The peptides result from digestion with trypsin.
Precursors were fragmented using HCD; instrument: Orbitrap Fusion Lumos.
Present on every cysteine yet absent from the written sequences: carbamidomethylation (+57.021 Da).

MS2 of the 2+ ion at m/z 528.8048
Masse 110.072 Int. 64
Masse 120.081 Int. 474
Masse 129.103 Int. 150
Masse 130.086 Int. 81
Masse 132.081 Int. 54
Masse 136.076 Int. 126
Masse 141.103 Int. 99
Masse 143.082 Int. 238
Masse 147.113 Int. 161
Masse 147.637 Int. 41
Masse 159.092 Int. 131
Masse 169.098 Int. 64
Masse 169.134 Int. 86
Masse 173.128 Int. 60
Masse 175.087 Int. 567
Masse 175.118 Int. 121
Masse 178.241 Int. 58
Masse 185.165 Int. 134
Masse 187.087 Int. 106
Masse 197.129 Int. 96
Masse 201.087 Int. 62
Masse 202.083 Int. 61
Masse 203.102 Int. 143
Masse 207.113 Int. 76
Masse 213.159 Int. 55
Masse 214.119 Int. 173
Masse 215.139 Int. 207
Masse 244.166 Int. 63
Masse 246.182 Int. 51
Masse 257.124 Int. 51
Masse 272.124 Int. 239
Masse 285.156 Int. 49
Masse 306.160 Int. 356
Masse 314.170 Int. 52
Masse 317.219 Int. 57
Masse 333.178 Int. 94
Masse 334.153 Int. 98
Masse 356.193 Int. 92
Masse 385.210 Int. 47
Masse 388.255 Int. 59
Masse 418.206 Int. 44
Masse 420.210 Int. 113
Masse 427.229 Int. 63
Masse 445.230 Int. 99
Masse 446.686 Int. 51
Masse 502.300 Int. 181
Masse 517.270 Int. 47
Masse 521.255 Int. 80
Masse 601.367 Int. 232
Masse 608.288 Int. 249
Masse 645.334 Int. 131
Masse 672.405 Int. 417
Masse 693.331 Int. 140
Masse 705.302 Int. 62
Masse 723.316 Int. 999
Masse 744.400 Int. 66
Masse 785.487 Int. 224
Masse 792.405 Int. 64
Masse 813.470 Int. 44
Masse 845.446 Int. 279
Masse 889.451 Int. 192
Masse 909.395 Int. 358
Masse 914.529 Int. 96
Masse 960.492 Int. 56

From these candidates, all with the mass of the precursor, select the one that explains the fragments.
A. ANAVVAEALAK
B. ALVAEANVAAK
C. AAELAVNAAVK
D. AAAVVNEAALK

C (AAELAVNAAVK). b and y ions with a match: 3 for A, 3 for B, 12 for C and 4 for D.

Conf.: 0.99
Assignments:
m/z 129.103: y1-H2O+
m/z 130.086: y1-NH3+
m/z 143.082: b2+
m/z 147.113: y1+
m/z 246.182: y2+
m/z 257.124: int NAA
m/z 272.124: b3+
m/z 285.156: int AVN
m/z 314.170: int AEL
m/z 317.219: y3+
m/z 356.193: int AVNA
m/z 385.210: b4+
m/z 388.255: y4+
m/z 502.300: y5+
m/z 601.367: y6+
m/z 672.405: y7+
m/z 785.487: y8+
m/z 914.529: y9+
Probably mixed in: FWDSTSGEK (2+), giving y3+ 333.178, b2+ 334.153, y4+ 420.210, y5+ 521.255, y6+ 608.288, y7+ 723.316, y8+ 909.395